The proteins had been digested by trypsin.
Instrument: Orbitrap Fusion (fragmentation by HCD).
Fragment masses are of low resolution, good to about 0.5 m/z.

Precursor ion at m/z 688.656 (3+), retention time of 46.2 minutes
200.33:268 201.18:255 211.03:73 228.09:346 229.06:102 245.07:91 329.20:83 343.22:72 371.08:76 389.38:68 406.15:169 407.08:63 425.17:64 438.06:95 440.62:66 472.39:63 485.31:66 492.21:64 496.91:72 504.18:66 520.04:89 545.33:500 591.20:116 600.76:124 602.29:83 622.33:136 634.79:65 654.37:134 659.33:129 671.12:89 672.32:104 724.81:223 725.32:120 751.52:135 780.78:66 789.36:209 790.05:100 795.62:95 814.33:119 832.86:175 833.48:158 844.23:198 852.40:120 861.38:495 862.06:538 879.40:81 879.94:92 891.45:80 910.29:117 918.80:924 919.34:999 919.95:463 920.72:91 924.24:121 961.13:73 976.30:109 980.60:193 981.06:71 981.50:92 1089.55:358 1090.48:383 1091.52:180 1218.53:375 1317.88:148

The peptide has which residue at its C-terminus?
R (arginine).

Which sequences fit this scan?
NLDGSEMVEPLKETDGSSR
Probability: 99%
Competing matches: none in contention

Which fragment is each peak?
b(2)-NH3 at 211.03, b(2) at 228.09, y(2)-NH3 at 245.07, b(3) at 343.22, y(4) at 406.15, y(4)+i at 407.08, y(9)^2 at 496.91, y(5)-NH3 at 504.18, y(10)^2 at 545.33, y(11)-H2O^2 at 600.76, y(6) at 622.33, y(12)^2 at 659.33, y(13)^2 at 724.81, y(7) at 751.52, y(14)^2 at 789.36, y(15)^2 at 832.86, y(16)-H2O^2 at 852.40, y(16)^2 at 861.38, y(8) at 879.40, y(17)^2 at 919.34, y(10) at 1089.55, y(11) at 1218.53, y(12) at 1317.88

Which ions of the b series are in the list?
b2 and b3.

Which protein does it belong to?
(thale cress) hypothetical protein (AT9943_LOCUS370, A0A7G2DNI8), residues 407 to 425; the same sequence is also encoded elsewhere (other genes: 11).

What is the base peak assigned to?
The peak at m/z 919.34 is assigned to y(17)^2, which represents the last 17 residues (DGSEMVEPLKETDGSSR), charge 2+.

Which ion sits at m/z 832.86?
m/z 832.86, ion y(15)^2, the last 15 residues (SEMVEPLKETDGSSR), charge 2+.